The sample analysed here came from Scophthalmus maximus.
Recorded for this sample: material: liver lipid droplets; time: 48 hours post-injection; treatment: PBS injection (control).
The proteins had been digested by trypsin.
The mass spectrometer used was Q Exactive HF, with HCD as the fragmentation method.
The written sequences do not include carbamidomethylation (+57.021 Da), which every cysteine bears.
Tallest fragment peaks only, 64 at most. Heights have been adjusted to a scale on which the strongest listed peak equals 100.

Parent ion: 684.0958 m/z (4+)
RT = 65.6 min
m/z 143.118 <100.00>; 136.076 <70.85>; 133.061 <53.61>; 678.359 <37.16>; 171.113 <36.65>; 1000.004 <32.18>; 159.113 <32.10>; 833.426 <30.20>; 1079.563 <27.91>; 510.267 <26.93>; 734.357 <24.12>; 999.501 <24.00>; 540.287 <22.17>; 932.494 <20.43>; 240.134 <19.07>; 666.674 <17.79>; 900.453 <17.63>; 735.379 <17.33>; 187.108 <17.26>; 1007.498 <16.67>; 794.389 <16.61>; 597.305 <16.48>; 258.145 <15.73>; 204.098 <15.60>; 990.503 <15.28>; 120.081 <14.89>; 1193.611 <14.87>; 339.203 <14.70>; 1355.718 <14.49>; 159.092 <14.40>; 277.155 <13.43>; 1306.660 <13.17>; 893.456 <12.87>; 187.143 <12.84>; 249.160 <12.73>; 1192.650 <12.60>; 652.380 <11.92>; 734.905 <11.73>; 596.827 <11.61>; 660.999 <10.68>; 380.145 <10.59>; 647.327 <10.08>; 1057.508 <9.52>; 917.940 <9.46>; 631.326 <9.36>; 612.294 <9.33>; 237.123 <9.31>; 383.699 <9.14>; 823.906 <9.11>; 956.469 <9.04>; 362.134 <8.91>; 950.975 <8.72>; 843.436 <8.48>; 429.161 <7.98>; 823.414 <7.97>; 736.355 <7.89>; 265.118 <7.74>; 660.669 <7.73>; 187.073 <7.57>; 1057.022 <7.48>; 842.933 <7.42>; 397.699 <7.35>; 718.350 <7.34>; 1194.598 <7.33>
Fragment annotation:
y4	510.267
y5	647.327
y6	734.357
y7	833.426
y8	932.494
y9	1079.563
y9(2+)	540.287
y10	1192.650
y10(2+)	596.827
y11	1355.718
y11(2+)	678.359
y12(2+)	734.905
y14(2+)	842.933
y15(2+)	900.453
y16(2+)	950.975
y17(2+)	999.501
y17(3+)	666.674
y18(2+)	1057.022
b2	171.113
b3	258.145
b7	736.355
y17-H2O(2+)	990.503
b3-H2O	240.134
b4-H2O	339.203
a2	143.118
internal SV-CO	159.113
internal SV	187.108
internal YT-CO	237.123
internal IY-CO	249.160
internal YT	265.118
internal IY	277.155
internal YTD-H2O	362.134
internal YTD	380.145
internal DPTD	429.161
immonium F	120.081
immonium Y	136.076
y14(2+)+i	843.436
y17(2+)+i	1000.004
Peptide: GISVYTDPTDDTIYLFVVSHPEHK, good
Theoretical neutral mass: 2732.3334 Da
Bonds covered: 16 of 23
Stretches of unproven order: G1-I2, V4-T6, D11-T12, P21-K24